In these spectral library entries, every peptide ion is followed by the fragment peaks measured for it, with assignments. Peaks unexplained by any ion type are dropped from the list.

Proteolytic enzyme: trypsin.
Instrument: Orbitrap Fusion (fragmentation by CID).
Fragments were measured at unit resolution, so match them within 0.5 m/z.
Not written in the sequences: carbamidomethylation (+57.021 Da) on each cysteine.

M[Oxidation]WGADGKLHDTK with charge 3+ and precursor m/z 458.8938
614.61=146 <y11++ or b11++>;
578.21=46 <b5+ isotope>;
577.27=195 <b5+>;
564.43=999 <b10++>;
521.49=587 <y10++>;
492.83=45 <y9++>;
399.93=552 <y7++>;
391.06=127 <b3+>;
334.13=100 <b2+>;
306.19=95 <a2+>;
248.14=437 <y2+>;
230.18=50 <y2-H2O+>
Assignment confidence: 99%

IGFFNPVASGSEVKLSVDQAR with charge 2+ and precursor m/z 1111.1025
1849.05=391 <b18+ isotope>;
1848.09=290 <b18+>;
1643.93=876 <y16+ isotope>;
1642.82=783 <y16+>;
1624.94=180 <y16-H2O+>;
1547.83=409 <b15+ isotope>;
1546.91=563 <b15+>;
1530.77=130 <b15-NH3+ isotope>;
1529.95=116 <b15-NH3+>;
1447.92=553 <y14+ isotope>;
1446.85=958 <y14+>;
1428.83=115 <y14-H2O+>;
1376.77=644 <y13+ isotope>;
1375.85=999 <y13+>;
1306.69=152 <b13+ isotope>;
1305.75=200 <b13+>;
1288.69=538 <y12+>;
1232.66=192 <y11+ isotope>;
1231.77=391 <y11+>;
1206.58=132 <b12+>;
1054.89=182 <y20++>;
1016.64=350 <y9+ isotope>;
1015.57=538 <y9+>;
998.44=200 <y9-NH3+>;
952.99=451 <y18++>;
917.65=306 <y8+ isotope>;
916.54=492 <y8+>;
878.93=279 <y17++>;
822.31=515 <y16++>;
789.30=241 <y7+ isotope>;
788.46=476 <y7+>;
724.30=158 <y14++>;
675.37=984 <y6+>;
588.33=155 <y5+>;
562.20=350 <b5-NH3+>;
489.22=240 <y4+>;
374.26=319 <y3+>
Assignment confidence: 99%

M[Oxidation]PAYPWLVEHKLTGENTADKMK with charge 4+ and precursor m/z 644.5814
875.54=284 <b7+>;
851.17=322 <y15++>;
810.11=793 <y21+++>;
801.50=267 <y14++>;
762.23=201 <b6+>;
754.41=999 <y19+++>;
737.05=254 <y13++>;
699.88=879 <y18+++>;
604.54=518 <y11++>;
592.30=415 <y5+>;
521.12=279 <y4+>;
479.17=278 <b4+>;
406.35=267 <y3+>;
404.37=192 <y7++>;
245.15=228 <b2+>
Assignment confidence: 99%

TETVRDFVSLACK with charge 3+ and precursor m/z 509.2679
849.45=44 <b7+>;
690.78=84 <b12++>;
677.42=42 <y6+>;
648.60=999 <y11++>;
598.05=95 <y10++>;
587.34=43 <b5+>;
579.33=136 <y5+ isotope>;
578.35=385 <y5+>;
570.33=45 <b5-NH3+>;
491.39=223 <y4+>;
465.92=303 <b8-H2O++>;
425.33=152 <b7++>;
378.23=138 <y3+>;
289.63=103 <y5++>;
230.98=89 <b2+>
Assignment confidence: 99%